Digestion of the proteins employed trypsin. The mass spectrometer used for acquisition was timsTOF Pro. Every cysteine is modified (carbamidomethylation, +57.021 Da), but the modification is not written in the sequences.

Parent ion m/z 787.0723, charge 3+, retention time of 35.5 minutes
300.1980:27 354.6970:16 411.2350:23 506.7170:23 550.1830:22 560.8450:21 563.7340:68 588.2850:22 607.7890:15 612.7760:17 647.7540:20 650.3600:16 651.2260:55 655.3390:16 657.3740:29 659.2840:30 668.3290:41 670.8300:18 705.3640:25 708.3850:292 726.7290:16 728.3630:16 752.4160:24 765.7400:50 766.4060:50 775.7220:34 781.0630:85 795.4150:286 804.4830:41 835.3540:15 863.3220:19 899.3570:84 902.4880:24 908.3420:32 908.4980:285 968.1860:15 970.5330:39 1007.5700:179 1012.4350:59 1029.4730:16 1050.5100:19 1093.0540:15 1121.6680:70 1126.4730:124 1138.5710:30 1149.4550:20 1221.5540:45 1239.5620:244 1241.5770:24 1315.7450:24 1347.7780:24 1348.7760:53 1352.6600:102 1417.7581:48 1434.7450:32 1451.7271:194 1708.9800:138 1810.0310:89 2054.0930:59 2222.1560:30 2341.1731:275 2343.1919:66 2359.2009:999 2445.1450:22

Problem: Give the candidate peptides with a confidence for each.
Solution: {"M[Oxidation]GTDETTFINILVLSPAEHVR": "99%"}

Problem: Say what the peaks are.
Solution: precursor at 2359.2009 | y6 at 708.3850 | y7 at 795.4150 | y8 at 908.4980 | b11 at 1239.5620 | b13 at 1451.7271 | y9 at 1007.5700 | y15 at 1708.9800 | b10 at 1126.4730 | b12 at 1352.6600 | y16 at 1810.0310 | precursor-H2O^3 at 781.0630 | b8 at 899.3570 | y18 at 2054.0930 | b9 at 1012.4350 | b6 at 651.2260 | precursor-CH4SO^3 at 765.7400 | b11-H2O at 1221.5540 | y14^2 at 804.4830 | y12 at 1347.7780 | b5 at 550.1830 | y6^2 at 354.6970 | b20^2 at 1093.0540 | b8-CH4SO at 835.3540

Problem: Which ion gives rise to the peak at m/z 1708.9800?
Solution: At m/z 1708.9800: y15, corresponding to the last 15 residues (TFINILVLSPAEHVR), charge 1+.